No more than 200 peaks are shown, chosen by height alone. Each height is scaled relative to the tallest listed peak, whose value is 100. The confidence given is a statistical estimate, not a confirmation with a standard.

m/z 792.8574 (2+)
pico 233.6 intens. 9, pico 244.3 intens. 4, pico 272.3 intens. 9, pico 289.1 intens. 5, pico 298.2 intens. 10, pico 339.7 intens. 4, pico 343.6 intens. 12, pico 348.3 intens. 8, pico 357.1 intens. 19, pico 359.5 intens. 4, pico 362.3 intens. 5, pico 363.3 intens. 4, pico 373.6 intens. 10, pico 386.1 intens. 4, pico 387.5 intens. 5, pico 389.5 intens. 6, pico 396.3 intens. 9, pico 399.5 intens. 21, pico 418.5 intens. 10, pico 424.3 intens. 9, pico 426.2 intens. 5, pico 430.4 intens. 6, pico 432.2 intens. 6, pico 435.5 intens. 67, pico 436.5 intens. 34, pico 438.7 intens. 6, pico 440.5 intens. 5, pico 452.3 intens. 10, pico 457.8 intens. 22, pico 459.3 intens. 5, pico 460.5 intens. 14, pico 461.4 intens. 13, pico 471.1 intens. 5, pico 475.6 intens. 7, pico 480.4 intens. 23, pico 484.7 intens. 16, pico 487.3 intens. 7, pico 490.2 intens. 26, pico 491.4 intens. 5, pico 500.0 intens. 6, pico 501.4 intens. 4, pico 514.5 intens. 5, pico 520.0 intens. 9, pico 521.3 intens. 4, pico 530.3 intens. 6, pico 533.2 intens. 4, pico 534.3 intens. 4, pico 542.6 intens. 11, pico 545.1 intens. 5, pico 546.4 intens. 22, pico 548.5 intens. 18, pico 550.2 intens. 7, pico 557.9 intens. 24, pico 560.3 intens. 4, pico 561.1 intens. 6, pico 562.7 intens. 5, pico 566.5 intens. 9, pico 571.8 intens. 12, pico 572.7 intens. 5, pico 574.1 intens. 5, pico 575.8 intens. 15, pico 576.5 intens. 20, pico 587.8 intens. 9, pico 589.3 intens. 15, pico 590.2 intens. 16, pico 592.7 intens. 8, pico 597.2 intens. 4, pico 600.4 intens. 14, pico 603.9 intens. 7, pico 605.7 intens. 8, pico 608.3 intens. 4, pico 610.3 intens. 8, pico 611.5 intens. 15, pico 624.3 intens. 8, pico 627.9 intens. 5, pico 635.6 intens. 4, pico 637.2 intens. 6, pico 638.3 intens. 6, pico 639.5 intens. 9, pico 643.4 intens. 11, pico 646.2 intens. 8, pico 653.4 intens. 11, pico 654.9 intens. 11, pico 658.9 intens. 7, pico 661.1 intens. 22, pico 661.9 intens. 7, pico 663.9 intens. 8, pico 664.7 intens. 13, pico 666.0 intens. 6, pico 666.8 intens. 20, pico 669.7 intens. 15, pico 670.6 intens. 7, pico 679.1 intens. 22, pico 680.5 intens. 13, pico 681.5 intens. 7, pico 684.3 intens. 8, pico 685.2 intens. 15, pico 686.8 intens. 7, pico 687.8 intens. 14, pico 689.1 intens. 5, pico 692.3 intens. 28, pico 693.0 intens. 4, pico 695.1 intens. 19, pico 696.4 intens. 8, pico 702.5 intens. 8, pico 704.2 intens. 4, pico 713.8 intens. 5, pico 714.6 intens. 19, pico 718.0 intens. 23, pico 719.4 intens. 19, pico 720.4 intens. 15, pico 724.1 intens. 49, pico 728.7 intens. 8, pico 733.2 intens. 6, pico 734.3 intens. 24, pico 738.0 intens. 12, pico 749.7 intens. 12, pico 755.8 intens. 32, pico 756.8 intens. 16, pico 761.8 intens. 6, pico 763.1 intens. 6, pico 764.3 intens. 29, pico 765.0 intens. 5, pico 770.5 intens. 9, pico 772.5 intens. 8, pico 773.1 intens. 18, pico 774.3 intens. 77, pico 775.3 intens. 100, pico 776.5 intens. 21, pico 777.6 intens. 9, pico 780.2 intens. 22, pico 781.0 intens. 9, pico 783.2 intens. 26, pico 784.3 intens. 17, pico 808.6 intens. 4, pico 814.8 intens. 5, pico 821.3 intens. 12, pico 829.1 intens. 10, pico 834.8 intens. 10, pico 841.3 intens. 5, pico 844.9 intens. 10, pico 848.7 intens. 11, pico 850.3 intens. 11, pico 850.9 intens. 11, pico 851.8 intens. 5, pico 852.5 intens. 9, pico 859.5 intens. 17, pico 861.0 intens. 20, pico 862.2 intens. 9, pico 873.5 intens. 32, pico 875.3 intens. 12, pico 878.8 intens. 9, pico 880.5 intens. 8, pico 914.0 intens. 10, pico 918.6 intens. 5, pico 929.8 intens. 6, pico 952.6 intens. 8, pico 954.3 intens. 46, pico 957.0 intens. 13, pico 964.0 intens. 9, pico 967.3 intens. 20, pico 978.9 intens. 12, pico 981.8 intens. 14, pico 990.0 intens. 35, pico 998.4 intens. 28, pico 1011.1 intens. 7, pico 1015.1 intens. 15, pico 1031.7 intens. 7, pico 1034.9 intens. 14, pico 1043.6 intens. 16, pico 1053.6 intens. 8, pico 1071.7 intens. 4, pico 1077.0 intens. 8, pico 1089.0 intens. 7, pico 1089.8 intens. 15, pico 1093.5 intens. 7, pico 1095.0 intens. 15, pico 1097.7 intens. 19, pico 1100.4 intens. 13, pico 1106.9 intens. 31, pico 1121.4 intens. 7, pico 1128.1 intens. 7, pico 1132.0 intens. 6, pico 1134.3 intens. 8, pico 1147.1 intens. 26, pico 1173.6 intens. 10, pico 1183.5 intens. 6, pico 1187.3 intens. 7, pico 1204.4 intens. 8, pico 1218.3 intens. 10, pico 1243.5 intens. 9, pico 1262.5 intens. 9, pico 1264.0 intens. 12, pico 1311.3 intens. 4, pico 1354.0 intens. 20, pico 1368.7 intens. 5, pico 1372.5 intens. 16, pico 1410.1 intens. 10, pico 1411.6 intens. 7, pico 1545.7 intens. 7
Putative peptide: VIEDFC[Carbamidomethyl]SMIDEAR (prob. 90%)
PTMs: carbamidomethylation on C6
Molecular formula: C66H105N17O24S2
Precursor error: +2.7 ppm
Bond coverage: 5 of 12
Taxon: Akkermansia muciniphila
Precursor neutral mass: 1583.700 Da
Interpreted peaks:
- 764.3: b6
- 490.2: y4
- 734.3: y6
- 1372.5: y11
- 821.3: y7
- 1243.5: y10

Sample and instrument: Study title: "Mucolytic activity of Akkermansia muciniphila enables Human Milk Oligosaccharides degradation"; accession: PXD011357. The sample derives from Akkermansia muciniphila ATCC BAA-835. Recorded for this sample: strain: Muc T (ATCC BAA-835); material: cells; genotype: wild type; medium: basal medium with 0.5% purified mucin; time: 15 h. Protease: trypsin. Fragment spectra were generated by CID and measured on LTQ Orbitrap. Low-resolution MS/MS; allow 0.5 m/z on fragment masses.